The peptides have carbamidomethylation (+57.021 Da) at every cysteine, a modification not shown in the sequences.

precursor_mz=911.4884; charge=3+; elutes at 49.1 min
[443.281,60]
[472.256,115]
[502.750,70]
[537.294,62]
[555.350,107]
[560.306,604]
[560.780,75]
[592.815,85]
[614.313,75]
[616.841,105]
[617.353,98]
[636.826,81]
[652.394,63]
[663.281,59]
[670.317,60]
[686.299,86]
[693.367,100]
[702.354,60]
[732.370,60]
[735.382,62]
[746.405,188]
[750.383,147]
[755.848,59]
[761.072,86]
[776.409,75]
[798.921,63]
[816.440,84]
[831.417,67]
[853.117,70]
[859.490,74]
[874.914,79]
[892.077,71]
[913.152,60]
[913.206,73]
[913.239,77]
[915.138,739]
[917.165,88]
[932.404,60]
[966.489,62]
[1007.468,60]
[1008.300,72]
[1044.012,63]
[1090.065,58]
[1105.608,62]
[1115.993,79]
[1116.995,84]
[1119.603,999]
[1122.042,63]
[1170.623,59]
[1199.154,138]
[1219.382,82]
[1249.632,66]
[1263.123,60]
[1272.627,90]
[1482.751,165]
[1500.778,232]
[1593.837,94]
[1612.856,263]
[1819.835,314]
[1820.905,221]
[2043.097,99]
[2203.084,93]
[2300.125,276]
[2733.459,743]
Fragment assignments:
1119.603 → y11
560.306 → y11^2+
1612.856 → b15
746.405 → y8
1482.751 → b14-NH3
750.383 → b14^2+
555.350 → b5
616.841 → y12^2+
693.367 → b13^2+
1272.627 → b12
816.440 → b8
636.826 → b12^2+
859.490 → y9
Possible peptides:
  AKIELSSSPQ[+0.9840]TEINLPYITATATGPK picked at isotope +1 - 90%
Modifications: deamidation on Q10
Molecular formula: C121H199N29O42
Calculated mass: 2730.4327 Da
Matched intensity: 34%
Bond coverage: 8 of 25
Protein match: Chaperone protein DnaK (dnaK, A0A3M7LBM4)
Location: 263-288

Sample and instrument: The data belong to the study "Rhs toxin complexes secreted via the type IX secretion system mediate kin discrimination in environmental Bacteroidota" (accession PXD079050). Sample organism: Chryseobacterium nematophagum. Enzyme used for proteolysis: trypsin. Analysis was carried out on timsTOF HT.